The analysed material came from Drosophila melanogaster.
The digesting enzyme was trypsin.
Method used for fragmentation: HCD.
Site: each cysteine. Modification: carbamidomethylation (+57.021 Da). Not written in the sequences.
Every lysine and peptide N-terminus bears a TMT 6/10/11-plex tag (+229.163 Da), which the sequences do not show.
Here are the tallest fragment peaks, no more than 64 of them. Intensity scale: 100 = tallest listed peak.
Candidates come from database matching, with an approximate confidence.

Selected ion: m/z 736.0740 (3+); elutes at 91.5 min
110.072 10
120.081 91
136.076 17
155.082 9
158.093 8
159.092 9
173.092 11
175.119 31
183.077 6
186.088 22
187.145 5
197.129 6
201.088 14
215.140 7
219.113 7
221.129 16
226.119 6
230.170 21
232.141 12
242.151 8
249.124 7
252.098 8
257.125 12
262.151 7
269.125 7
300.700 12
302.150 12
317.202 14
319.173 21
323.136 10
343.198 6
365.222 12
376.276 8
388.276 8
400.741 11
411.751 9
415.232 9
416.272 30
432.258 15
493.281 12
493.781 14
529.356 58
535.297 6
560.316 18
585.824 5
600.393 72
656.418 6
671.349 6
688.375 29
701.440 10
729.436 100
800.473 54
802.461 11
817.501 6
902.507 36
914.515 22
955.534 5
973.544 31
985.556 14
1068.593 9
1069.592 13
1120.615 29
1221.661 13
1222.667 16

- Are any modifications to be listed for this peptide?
  The answer is no.

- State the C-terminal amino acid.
  That is arginine (R).

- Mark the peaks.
  175.12 is y1 +R, 262.15 is y2 +S, 319.17 is y3 +G, 432.26 is y4 +L, 560.32 is y5 +Q, 688.38 is y6 +Q, 902.51 is y8 +TL, 973.54 is y9 +A, 1120.62 is y10 +F, 1221.66 is y11 +T, 317.20 is b1 +S, 416.27 is b2 +V, 529.36 is b3 +L, 600.39 is b4 +A, 729.44 is b5 +E, 800.47 is b6 +A, 914.52 is b7 +N, 985.56 is b8 +A, 158.09 is y1-NH3, 302.15 is y3-NH3, 415.23 is y4-NH3, 671.35 is y6-NH3, 955.53 is y9-H2O, 1068.59 is b9-H2O, 388.28 is a2, 701.44 is a5, 155.08 is int(AT-H2O), 173.09 is int(AT), 183.08 is int(AE-H2O), 186.09 is int(AN), 187.15 is int(TL-CO), 197.13 is int(TL-H2O), 201.09 is int(AE), 215.14 is int(TL), 219.11 is int(FA), 221.13 is int(TF-CO), 242.15 is int(LQ), 249.12 is int(TF), 257.13 is int(QQ), 343.20 is int(TLQ), 120.08 is imm F, 230.17 is cleaved tag, 1222.67 is y11 isotope

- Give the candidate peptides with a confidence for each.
  SVLAEANATFATLQQLGSR (confident)